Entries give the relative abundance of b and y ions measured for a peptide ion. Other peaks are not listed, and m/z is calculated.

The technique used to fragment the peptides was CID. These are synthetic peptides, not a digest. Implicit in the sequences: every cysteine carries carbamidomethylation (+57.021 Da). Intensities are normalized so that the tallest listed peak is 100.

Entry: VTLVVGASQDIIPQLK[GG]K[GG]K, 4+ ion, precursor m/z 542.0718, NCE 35
[201.123]=6 = b2
[314.207]=3 = b3
[413.276]=10 = b4
[437.598]=1 = y9^3+
[480.284]=14 = y10^3+
[485.296]=25 = y6^2+
[509.295]=28 = y11^3+
[512.344]=14 = b5
[532.974]=29 = y12^3+
[551.981]=10 = y13^3+
[569.366]=4 = b6
[585.004]=18 = y14^3+
[598.380]=17 = y8^2+
[618.027]=7 = y15^3+
[631.389]=1 = y3
[640.403]=9 = b7
[655.893]=100 = y9^2+
[673.725]=1 = b17^3+
[689.404]=3 = y17^3+
[719.922]=10 = y10^2+
[727.435]=2 = b8
[744.473]=1 = y4
[763.438]=10 = y11^2+
[827.468]=3 = y13^2+
[877.002]=4 = y14^2+
[970.520]=2 = b10

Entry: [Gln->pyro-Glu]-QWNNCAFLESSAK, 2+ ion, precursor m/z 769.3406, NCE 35
[218.150]=3 = y2
[298.119]=5 = b2
[305.182]=8 = y3
[317.674]=2 = y6^2+
[391.208]=3 = y7^2+
[392.214]=49 = y4
[412.162]=8 = b3
[426.727]=3 = y8^2+
[506.742]=9 = y9^2+
[521.257]=52 = y5
[526.204]=23 = b4
[563.763]=30 = y10^2+
[620.785]=18 = y11^2+
[634.341]=100 = y6
[686.235]=66 = b5
[713.825]=14 = y12^2+
[757.272]=37 = b6
[781.409]=57 = y7
[852.446]=73 = y8
[904.341]=66 = b7
[1012.477]=35 = y9
[1017.425]=37 = b8
[1126.520]=14 = y10
[1146.467]=26 = b9
[1233.499]=7 = b10
[1240.563]=2 = y11
[1320.531]=3 = b11
[1391.568]=10 = b12

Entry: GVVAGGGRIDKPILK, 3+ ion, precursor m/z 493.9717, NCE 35
[157.097]=7 = b2
[256.166]=17 = b3
[299.718]=6 = y5^2+
[327.203]=10 = b4
[373.281]=2 = y3
[384.224]=2 = b5
[413.773]=1 = y7^2+
[441.246]=2 = b6
[470.334]=7 = y4
[520.335]=5 = y9^2+
[548.846]=12 = y10^2+
[554.317]=1 = b12^2+
[577.356]=90 = y11^2+
[598.429]=7 = y5
[610.859]=3 = b13^2+
[612.875]=100 = y12^2+
[654.368]=2 = b8
[662.409]=95 = y13^2+
[667.401]=7 = b14^2+
[711.943]=3 = y14^2+
[713.456]=2 = y6